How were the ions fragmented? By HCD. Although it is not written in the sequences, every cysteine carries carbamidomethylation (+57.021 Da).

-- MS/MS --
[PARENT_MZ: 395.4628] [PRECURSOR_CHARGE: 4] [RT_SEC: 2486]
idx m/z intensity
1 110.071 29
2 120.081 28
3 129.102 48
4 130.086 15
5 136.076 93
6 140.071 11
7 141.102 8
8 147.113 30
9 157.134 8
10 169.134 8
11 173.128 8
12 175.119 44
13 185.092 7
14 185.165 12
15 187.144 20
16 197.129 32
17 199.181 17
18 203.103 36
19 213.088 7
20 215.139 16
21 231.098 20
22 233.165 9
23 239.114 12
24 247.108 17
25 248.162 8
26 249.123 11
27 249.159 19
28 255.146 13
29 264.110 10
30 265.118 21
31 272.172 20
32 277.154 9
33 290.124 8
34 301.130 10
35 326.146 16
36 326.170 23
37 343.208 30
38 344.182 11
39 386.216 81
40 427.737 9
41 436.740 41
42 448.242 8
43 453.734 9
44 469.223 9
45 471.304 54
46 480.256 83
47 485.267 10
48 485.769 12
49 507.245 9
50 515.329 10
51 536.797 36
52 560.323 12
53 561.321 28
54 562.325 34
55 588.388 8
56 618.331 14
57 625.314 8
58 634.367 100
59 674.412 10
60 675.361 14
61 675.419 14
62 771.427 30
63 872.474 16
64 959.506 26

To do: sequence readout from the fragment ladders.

A neutral mass of 1577.822 Da follows from the precursor at m/z 395.4628 with charge 4+.

Series: y; read from: C-terminus; start: water plus a proton (19.018):
y1 175.119: +156.101 = R
y2 272.172: +97.053 = P
y3 343.208: +71.036 = A
y4 471.304: +128.096 = K
y5 634.367: +163.063 = Y
y6 771.427: +137.060 = H
y7 872.474: +101.047 = T
y8 959.506: +87.032 = S
Subtracting the last y ion from MH+: 619.32 = unidentified residues

Take a proton (1.007) as the start and read the b series from the N-terminus:
b2 215.139: +214.132 = a gap that may be L/I + T (this step gives no order)
b3 344.182: +129.043 = E
b4 507.245: +163.063 = Y

The complement of y 959.506 lies 113.09 from b 507.245: L/I

Partial sequence: [214.132]EYLSTHYKAPR. L = Leu or Ile.

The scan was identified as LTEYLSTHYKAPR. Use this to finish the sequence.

214.132 = LT (calculated 214.132)
The peptide's calculated mass is 1577.820 Da.

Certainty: firm
Assigned peaks: 175.119: y1 +R | 272.172: y2 +P | 343.208: y3 +A | 471.304: y4 +K | 634.367: y5 +Y | 771.427: y6 +H | 386.216: y6^2 | 872.474: y7 +T | 436.740: y7^2 | 959.506: y8 +S | 480.256: y8^2 | 536.797: y9^2 +L | 618.331: y10^2 +Y | 215.139: b2 +LT | 344.182: b3 +E | 507.245: b4 +Y | 255.146: y2-17 | 427.737: y7-18^2 | 197.129: b2-18 | 326.170: b3-18 | 187.144: a2 | 203.103: internal-TE-28 | 213.088: internal-TE-18 | 231.098: internal-TE | 239.114: internal-TH | 249.159: internal-YL-28 | 277.154: internal-YL | 301.130: internal-HY | 326.146: internal-STH | 110.071: imm. H | 136.076: imm. Y